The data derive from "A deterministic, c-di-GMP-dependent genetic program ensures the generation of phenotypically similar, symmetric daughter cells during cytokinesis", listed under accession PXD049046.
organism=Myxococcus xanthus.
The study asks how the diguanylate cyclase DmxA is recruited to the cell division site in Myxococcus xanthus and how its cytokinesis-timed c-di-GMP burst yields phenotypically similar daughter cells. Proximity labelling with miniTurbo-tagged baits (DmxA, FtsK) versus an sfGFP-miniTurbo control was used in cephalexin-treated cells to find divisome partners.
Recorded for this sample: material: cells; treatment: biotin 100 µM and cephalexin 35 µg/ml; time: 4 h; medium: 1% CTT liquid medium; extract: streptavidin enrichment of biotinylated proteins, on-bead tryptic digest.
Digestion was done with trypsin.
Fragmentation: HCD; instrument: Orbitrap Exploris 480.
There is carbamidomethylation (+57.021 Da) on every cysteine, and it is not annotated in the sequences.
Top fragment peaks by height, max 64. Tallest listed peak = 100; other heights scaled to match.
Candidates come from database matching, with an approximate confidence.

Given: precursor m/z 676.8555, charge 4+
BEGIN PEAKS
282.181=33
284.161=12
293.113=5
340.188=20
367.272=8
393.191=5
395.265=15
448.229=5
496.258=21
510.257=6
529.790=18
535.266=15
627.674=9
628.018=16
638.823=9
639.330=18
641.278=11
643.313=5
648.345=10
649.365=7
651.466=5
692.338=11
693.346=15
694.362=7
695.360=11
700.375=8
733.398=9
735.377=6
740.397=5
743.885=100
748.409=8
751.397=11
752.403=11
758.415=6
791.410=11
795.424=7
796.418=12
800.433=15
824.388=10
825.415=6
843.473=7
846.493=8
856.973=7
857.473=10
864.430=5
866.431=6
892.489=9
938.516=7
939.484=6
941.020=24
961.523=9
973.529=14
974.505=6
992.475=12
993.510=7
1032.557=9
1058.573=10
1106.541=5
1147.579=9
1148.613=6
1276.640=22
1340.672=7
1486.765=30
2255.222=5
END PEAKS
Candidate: TSIVEYMPALLPIEDADISKELEK (high)
Elemental formula: C121H198N26O41S | Theoretical neutral mass: 2703.3929 Da | Precursor error: +0.0 ppm | Share of listed intensity explained: 60% | Bonds covered: 13 of 23 | Protein match: Dihydrolipoyl dehydrogenase (lpdA, A0A7Y4II74) | Position in protein: 200-223 | Protein's organism: Myxococcus xanthus
Fragment ions:
m/z 733.398: y6
m/z 846.493: y7
m/z 961.523: y8
m/z 1032.557: y9
m/z 1147.579: y10
m/z 1276.640: y11
m/z 638.823: y11²⁺
m/z 695.360: y12²⁺
m/z 1486.765: y13
m/z 743.885: y13²⁺
m/z 496.258: y13³⁺
m/z 800.433: y14²⁺
m/z 856.973: y15²⁺
m/z 892.489: y16²⁺
m/z 941.020: y17²⁺
m/z 627.674: y17³⁺
m/z 693.346: b6
m/z 824.388: b7
m/z 992.475: b9
m/z 735.377: y13-NH3²⁺
m/z 791.410: y14-H2O²⁺
m/z 284.161: b3-H2O
m/z 282.181: internal-PAL
m/z 293.113: internal-EY
m/z 340.188: internal-PIE
m/z 395.265: internal-PALL
m/z 641.278: internal-PIEDAD
m/z 857.473: y15²⁺ isotope
Likely interfering peptide: VLLQDFTGVPAVVDLAAM(ox)R/3 at m/z 677.70, with y3 393.191, y6 692.338, b9 973.529, y10 1058.573